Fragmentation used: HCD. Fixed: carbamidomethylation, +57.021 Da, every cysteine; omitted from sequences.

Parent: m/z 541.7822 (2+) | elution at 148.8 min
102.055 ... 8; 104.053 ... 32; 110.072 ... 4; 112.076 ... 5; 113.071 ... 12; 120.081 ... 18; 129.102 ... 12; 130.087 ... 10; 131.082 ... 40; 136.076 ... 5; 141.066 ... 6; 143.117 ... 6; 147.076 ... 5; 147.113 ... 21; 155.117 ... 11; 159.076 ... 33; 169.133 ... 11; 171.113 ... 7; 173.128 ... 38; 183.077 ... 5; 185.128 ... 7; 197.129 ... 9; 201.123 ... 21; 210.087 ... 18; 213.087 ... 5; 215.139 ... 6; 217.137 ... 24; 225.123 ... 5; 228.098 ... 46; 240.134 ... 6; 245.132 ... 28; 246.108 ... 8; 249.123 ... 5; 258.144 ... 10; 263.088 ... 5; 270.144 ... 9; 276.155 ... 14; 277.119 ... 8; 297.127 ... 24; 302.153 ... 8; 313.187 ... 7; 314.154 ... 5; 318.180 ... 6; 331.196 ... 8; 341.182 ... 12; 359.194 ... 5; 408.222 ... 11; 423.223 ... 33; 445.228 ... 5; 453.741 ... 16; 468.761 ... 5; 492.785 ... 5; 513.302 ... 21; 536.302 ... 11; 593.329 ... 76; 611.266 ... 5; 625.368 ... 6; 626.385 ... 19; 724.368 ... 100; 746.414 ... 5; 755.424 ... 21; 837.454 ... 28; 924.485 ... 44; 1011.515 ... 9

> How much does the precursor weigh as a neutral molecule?
With 1.00728 as the proton mass, (m/z − 1.00728) × 2 = 1081.550 Da.

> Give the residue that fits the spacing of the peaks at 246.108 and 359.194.
The residue matching the gap of 113.086 is leucine or isoleucine (L/I), residue mass 113.084.

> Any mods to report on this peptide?
No, there is none to report.

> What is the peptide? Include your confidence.
ASSLMGLFEK (confidence 99%)

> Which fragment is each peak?
724.368 = y6; 593.329 = y5; 228.098 = b3-H2O; 924.485 = y8; 131.082 = a2; 173.128 = internal SL-CO; 159.076 = b2; 423.223 = y3; 104.053 = imm. M; 837.454 = y7; 245.132 = internal LM; 217.137 = internal LM-CO; 147.113 = y1; 201.123 = internal SL; 120.081 = imm. F; 453.741 = y8-H2O++; 276.155 = y2; 341.182 = b4-H2O; 129.102 = y1-H2O; 536.302 = y4; 258.144 = y2-H2O; 130.087 = y1-NH3; 1011.515 = y9; 302.153 = internal LMG; 102.055 = imm. E; 246.108 = b3; 277.119 = internal FE; 331.196 = a4; 171.113 = internal GL; 143.117 = internal GL-CO; 141.066 = b2-H2O; 318.180 = internal GLF; 249.123 = internal FE-CO; 359.194 = b4

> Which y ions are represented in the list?
y1, y2, y3, y4, y5, y6, y7, y8 and y9.

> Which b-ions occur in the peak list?
b2, b3 and b4.

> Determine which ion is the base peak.
Peak at m/z 724.368, assigned y6: the last 6 residues (MGLFEK), charge 1+.

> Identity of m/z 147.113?
At m/z 147.113 the ion is y1, which denotes the last residue (K), charge 1+.